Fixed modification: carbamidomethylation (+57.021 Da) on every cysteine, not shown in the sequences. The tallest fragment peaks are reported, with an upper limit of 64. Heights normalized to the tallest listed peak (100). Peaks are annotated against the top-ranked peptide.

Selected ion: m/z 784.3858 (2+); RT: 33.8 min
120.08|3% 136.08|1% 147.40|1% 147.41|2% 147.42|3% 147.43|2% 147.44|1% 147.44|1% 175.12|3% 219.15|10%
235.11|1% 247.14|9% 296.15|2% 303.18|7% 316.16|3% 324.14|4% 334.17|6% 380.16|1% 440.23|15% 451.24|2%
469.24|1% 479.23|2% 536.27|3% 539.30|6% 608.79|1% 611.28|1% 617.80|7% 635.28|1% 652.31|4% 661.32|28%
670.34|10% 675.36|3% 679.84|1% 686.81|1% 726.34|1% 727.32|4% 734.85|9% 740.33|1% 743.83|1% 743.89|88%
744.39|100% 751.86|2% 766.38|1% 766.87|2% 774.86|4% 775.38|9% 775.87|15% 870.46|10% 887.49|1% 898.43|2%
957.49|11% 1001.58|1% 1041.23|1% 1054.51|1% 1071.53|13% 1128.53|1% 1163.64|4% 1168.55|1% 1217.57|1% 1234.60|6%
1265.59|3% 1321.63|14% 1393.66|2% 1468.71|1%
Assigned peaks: 175.12 [y1]; 303.18 [y2]; 440.23 [y3]; 539.30 [y4]; 670.34 [y5]; 870.46 [y7]; 957.49 [y8]; 1071.53 [y9]; 536.27 [y9++]; 1234.60 [y10]; 617.80 [y10++]; 1321.63 [y11]; 661.32 [y11++]; 734.85 [y12++]; 247.14 [b2]; 334.17 [b3]; 611.28 [b5]; 898.43 [b8]; 1128.53 [b10]; 1265.59 [b11]; 1393.66 [b12]; 1054.51 [y9-NH3]; 1217.57 [y10-NH3]; 608.79 [y10-H2O++]; 652.31 [y11-H2O++]; 726.34 [y12-NH3++]; 316.16 [b3-H2O]; 479.23 [b4-H2O]; 219.15 [a2]; 775.38 [precursor-H2O++]; 775.87 [precursor-NH3++]; 235.11 [int FS]; 120.08 [immonium F]; 136.08 [immonium Y]
Peptide call: VFSYNSSLMVHQR, high, 99%
Backbone bonds with an ion: 11 of 12; Order not fixed by the main ion series: S7-L8

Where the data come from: The sample: run type: standard. Fragmentation mode: HCD. These are synthetic peptides, not a digest.